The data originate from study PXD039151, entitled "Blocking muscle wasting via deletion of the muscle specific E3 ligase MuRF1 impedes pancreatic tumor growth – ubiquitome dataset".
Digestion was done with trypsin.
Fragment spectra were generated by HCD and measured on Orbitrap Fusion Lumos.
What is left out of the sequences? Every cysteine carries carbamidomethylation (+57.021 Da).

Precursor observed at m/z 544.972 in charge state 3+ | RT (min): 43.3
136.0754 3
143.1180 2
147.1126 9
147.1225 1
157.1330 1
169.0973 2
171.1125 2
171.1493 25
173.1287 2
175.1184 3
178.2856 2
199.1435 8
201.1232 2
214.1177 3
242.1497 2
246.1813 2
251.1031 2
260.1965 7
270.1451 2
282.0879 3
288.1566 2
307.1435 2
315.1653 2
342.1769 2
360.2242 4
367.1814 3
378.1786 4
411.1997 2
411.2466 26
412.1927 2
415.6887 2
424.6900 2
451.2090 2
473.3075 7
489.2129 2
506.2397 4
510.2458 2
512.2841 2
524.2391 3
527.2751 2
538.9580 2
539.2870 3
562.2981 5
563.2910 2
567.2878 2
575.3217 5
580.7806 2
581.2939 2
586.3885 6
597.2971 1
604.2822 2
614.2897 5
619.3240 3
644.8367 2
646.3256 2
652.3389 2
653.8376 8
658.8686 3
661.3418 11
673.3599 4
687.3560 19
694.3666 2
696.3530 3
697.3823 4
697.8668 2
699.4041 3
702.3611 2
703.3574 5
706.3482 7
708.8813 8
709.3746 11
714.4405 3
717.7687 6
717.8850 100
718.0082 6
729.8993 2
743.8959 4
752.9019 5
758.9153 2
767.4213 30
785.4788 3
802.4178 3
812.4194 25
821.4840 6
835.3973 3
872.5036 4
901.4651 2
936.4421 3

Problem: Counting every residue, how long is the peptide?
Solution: The peptide is 14 residues long.

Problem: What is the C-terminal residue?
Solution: Lysine (K).

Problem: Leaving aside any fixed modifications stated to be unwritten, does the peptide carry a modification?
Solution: The answer is no.

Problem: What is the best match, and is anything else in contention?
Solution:
#1 VVLGDRGDYRLEIK - 99%

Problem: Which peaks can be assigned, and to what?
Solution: y1 +K = 147.1126, y2 +I = 260.1965, y6 = 821.4840, y6²⁺ = 411.2466, y9²⁺ +RGD = 575.3217, y11²⁺ +GD = 661.3418, y12²⁺ +L = 717.8850, y13²⁺ +V = 767.4213, b2 +VV = 199.1435, b8 = 812.4194, b12²⁺ = 687.3560, b13²⁺ +I = 743.8959, y11-H2O²⁺ = 652.3389, y12-H2O²⁺ = 708.8813, y12-NH3²⁺ = 709.3746, y13-NH3²⁺ = 758.9153, a2 = 171.1493, int(LG-CO) = 143.1180, int(LG) = 171.1125, int(YRLE) = 562.2981, imm(Y) = 136.0754

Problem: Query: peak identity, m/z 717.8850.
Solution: The peak at m/z 717.8850 is y12²⁺: the last 12 residues (LGDRGDYRLEIK), charge 2+.